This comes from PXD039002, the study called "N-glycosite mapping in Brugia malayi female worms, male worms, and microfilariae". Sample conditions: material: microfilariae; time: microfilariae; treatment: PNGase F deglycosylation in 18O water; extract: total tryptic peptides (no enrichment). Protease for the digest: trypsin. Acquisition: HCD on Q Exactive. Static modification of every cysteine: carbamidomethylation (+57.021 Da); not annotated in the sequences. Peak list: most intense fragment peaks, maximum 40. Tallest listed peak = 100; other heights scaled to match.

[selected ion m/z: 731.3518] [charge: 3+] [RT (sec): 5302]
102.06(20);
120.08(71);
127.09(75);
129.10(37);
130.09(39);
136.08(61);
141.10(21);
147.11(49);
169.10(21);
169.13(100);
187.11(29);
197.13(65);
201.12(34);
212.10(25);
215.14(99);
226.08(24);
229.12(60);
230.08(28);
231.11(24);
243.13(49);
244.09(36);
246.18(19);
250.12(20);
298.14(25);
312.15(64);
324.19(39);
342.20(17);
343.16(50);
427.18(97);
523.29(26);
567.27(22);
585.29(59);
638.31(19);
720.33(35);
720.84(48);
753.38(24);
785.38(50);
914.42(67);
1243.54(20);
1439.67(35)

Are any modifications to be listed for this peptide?
Nope.

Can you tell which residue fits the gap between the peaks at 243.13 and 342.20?
That is a gap of 99.07, so it matches valine (V) (residue mass 99.07).

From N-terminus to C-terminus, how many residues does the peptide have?
Its length is 19 residues.

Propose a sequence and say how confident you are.
EIVENPAPVDDVEFDNYVK, probability 99%

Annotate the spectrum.
102.06 [a1]; 120.08 [Imm-F]; 129.10 [y1-H2O]; 130.09 [y1-NH3]; 136.08 [Imm-Y]; 141.10 [int PA-CO]; 147.11 [y1]; 169.10 [int PA]; 169.13 [int PV-CO]; 197.13 [int PV]; 201.12 [int VE-CO]; 212.10 [int NP]; 215.14 [a2]; 226.08 [int EN-H2O]; 229.12 [int VE]; 230.08 [int DN]; 243.13 [b2]; 244.09 [int EN]; 246.18 [y2]; 312.15 [int PVD]; 324.19 [b3-H2O]; 342.20 [b3]; 343.16 [int VEN]; 427.18 [int PVDD]; 523.29 [y4]; 567.27 [b5-H2O]; 585.29 [b5]; 638.31 [y5]; 720.33 [y12 2+]; 720.84 [y12 2+ isotope]; 753.38 [b7]; 785.38 [y6]; 914.42 [y7]; 1243.54 [y10]; 1439.67 [y12]

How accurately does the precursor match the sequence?
The m/z calculates to 731.3513, so the error is +0.7 ppm.

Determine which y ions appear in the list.
y1, y2, y4, y5, y6, y7, y10 and y12.

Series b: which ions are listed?
b2, b3, b5 and b7.